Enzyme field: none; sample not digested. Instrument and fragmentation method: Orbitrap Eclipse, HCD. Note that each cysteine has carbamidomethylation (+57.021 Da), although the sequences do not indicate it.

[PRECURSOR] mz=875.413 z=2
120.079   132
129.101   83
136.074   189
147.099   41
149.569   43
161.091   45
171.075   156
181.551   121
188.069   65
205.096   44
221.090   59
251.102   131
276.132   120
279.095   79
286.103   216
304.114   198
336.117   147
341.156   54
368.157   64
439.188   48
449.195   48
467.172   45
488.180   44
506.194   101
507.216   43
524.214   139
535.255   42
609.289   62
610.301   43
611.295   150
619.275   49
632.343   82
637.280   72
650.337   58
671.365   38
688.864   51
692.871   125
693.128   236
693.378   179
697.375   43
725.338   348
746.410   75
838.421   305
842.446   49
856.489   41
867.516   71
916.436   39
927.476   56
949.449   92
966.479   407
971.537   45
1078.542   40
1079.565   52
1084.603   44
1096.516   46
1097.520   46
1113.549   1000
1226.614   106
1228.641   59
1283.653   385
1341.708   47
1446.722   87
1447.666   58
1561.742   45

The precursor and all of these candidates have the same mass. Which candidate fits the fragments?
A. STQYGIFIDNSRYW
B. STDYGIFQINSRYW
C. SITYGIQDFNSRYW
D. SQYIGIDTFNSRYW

The answer is STDYGIFQINSRYW, option B.

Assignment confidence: firm
Ions assigned: [(120.079, "F immonium"), (136.074, "Y immonium"), (161.091, "a2"), (171.075, "b2-H2O"), (205.096, "y1"), (221.090, "int YG"), (251.102, "int DY-CO"), (276.132, "int FQ"), (279.095, "int DY"), (286.103, "b3-H2O"), (304.114, "b3"), (336.117, "int DYG"), (368.157, "y2"), (467.172, "b4"), (506.194, "b5-H2O"), (609.289, "a6"), (611.295, "y4"), (619.275, "b6-H2O"), (637.280, "b6"), (725.338, "y5"), (838.421, "y6"), (949.449, "y7-NH3"), (966.479, "y7"), (1096.516, "y8-NH3"), (1097.520, "y8-NH3 M+1"), (1113.549, "y8"), (1226.614, "y9"), (1283.653, "y10"), (1446.722, "y11"), (1561.742, "y12")]